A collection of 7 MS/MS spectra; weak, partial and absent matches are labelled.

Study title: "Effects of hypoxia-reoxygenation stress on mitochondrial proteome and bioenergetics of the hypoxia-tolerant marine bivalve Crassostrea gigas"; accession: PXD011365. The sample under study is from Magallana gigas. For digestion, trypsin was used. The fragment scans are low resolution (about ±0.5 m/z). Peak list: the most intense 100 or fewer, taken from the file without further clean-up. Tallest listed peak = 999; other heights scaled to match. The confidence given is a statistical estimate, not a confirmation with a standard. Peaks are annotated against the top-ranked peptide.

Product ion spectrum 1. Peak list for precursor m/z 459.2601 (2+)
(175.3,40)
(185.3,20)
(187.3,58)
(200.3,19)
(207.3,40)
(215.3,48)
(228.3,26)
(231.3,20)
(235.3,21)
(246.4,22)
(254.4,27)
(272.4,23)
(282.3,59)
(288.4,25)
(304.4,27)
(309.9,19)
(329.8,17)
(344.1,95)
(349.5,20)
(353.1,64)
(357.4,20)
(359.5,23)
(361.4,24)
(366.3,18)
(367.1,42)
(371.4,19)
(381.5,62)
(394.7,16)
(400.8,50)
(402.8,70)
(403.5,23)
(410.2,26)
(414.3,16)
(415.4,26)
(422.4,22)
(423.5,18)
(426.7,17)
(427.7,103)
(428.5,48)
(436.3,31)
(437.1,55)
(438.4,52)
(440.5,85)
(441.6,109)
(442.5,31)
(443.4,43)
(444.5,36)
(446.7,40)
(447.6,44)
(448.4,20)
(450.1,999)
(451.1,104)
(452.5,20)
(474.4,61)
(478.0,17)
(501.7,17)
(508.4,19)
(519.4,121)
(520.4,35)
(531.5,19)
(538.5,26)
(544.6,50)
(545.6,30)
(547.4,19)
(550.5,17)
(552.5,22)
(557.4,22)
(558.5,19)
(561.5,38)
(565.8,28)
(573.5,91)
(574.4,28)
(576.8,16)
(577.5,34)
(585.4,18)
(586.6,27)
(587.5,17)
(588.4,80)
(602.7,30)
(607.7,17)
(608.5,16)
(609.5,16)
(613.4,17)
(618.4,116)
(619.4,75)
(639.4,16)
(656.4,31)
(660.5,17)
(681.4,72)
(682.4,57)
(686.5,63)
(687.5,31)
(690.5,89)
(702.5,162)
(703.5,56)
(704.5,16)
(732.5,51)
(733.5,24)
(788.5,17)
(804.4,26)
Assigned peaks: none made
Candidate: no reliable match

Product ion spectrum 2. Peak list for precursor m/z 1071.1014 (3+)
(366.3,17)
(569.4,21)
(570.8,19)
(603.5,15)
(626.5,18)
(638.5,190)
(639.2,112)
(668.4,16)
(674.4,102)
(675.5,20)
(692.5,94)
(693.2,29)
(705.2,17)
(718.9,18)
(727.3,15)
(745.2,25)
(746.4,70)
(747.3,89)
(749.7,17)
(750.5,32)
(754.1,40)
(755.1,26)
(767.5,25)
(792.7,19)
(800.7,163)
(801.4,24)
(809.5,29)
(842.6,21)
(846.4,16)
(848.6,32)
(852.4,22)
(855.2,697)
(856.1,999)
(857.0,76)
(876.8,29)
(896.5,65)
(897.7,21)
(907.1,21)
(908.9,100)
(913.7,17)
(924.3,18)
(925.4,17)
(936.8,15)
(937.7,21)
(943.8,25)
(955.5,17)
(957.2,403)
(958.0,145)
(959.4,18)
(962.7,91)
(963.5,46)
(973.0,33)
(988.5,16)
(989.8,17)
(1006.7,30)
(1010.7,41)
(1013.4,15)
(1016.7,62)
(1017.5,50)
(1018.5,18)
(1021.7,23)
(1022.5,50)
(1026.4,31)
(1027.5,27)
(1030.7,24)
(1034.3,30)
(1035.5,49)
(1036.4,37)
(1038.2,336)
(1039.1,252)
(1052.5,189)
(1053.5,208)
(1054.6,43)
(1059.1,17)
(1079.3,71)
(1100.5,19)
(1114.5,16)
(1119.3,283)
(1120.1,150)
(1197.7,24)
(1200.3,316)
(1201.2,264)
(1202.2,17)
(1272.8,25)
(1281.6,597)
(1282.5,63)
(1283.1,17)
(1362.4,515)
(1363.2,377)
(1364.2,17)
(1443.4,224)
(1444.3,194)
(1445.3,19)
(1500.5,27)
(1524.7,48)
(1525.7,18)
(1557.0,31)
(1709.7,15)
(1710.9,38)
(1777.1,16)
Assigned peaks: none made
Candidate: no peptide assigned

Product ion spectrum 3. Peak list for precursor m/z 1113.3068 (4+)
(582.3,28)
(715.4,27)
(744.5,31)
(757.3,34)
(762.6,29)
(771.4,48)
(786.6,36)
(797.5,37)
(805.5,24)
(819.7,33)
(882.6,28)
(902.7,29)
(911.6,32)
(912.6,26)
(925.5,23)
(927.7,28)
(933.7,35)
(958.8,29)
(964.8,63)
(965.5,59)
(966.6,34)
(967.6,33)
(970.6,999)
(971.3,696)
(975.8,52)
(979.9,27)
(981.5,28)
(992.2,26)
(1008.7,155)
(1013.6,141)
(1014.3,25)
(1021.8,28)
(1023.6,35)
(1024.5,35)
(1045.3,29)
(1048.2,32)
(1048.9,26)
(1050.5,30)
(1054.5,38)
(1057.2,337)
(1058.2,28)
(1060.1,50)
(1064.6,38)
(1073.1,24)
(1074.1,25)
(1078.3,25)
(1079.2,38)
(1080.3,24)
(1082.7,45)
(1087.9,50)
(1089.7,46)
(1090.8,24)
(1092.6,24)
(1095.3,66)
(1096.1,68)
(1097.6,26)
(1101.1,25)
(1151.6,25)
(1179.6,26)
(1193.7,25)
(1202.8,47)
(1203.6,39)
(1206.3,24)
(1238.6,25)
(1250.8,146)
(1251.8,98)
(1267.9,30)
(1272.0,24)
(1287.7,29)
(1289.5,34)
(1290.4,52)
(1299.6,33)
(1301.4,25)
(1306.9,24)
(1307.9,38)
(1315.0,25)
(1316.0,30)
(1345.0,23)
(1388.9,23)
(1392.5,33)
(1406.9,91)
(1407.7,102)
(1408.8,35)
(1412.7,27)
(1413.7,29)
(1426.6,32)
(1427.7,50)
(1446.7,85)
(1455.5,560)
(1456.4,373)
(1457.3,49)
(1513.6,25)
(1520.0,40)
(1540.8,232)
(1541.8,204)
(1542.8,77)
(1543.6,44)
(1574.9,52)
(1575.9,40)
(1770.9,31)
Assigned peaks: none made
Candidate: unknown

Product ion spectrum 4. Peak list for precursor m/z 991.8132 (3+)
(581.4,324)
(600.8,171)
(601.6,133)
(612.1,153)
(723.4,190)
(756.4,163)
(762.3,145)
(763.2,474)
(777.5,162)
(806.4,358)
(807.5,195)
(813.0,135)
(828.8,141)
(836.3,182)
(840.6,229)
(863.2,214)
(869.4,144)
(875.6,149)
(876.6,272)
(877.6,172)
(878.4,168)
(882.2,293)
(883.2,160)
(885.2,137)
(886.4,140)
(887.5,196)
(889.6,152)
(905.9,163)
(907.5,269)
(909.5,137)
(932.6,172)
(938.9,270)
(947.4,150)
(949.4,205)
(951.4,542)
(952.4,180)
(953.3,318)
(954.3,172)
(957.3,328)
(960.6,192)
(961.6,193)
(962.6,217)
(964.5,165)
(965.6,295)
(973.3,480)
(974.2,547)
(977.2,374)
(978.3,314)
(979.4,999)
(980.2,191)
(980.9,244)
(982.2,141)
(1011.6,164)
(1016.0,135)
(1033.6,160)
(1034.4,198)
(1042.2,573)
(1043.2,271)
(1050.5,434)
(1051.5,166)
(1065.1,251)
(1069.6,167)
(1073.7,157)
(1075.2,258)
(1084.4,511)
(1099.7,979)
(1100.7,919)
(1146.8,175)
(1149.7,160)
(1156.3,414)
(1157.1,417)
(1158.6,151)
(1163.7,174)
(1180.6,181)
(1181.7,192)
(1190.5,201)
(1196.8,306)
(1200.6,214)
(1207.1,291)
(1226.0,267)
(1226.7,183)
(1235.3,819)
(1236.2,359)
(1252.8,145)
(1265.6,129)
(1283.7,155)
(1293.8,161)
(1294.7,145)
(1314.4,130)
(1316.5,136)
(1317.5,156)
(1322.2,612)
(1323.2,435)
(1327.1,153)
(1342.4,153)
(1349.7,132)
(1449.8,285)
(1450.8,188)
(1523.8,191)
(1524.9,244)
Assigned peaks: none made
Candidate: unknown

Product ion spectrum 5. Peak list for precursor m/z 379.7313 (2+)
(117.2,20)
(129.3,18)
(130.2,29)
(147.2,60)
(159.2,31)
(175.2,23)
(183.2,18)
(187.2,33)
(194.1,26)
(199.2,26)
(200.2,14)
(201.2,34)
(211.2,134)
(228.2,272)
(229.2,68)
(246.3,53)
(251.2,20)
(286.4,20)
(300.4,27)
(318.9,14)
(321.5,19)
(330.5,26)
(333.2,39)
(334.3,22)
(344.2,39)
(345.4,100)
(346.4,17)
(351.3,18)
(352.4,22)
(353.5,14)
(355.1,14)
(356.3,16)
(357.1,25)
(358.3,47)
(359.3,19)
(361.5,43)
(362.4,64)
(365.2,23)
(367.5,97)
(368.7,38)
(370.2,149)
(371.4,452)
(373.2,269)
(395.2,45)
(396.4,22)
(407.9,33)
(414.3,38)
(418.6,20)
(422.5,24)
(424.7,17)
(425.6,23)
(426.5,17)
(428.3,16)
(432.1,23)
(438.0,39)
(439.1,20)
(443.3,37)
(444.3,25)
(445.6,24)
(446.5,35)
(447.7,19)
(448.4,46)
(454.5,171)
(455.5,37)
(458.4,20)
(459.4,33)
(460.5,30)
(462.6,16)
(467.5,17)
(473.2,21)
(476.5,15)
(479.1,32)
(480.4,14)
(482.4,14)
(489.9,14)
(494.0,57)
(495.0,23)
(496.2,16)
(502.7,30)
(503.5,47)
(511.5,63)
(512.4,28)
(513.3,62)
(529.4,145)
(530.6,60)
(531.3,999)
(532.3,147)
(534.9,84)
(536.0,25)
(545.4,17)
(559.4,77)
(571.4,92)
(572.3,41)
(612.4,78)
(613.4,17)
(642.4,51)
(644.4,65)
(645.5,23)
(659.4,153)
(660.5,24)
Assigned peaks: none made
Candidate: unidentified

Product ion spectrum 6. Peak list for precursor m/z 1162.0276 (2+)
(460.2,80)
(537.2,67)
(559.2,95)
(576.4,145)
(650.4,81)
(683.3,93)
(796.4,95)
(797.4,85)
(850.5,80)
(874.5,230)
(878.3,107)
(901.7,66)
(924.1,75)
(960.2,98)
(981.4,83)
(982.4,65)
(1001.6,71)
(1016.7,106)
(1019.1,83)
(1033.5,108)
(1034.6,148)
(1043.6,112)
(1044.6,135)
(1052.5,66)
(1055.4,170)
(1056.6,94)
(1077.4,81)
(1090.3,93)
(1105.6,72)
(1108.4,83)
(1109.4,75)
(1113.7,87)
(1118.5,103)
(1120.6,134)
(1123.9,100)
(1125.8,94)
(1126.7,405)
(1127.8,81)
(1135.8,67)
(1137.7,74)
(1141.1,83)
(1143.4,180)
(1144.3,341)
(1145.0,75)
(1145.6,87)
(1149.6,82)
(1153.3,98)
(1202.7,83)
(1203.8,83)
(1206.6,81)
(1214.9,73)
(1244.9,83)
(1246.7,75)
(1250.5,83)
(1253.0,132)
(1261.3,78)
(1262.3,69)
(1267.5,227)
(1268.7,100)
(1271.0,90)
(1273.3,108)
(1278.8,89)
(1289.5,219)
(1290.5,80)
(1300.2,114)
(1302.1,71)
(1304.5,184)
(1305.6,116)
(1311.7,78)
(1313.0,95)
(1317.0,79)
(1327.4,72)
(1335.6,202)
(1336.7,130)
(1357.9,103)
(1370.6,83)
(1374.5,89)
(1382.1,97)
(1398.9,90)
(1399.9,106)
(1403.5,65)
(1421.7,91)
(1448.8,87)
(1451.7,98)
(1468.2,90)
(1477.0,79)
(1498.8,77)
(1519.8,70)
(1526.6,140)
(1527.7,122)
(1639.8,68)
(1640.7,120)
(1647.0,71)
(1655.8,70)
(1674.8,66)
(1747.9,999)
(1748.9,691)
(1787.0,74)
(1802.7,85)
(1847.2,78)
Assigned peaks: none made
Candidate: no confident match

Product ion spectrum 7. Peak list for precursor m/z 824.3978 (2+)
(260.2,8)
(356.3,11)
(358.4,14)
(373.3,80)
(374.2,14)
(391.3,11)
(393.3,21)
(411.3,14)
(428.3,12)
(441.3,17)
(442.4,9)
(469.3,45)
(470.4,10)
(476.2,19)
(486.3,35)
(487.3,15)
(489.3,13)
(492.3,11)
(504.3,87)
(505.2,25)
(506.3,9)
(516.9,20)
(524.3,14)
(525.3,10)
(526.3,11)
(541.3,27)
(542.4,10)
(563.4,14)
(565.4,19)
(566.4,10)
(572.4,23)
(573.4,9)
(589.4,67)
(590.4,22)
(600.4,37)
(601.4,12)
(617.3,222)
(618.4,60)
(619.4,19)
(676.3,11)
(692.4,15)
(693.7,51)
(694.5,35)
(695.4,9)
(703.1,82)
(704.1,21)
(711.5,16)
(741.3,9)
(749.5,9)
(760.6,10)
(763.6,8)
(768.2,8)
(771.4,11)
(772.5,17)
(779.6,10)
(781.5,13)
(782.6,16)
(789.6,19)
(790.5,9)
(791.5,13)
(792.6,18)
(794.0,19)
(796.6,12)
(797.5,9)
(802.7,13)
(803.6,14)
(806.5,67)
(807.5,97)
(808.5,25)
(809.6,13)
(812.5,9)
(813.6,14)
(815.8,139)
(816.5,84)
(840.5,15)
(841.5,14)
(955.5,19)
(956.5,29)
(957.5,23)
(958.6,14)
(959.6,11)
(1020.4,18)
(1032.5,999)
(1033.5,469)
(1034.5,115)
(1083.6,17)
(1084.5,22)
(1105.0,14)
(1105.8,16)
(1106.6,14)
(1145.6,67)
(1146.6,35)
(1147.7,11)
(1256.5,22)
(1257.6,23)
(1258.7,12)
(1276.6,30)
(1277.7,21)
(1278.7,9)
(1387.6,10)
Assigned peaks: none made
Candidate: no confident match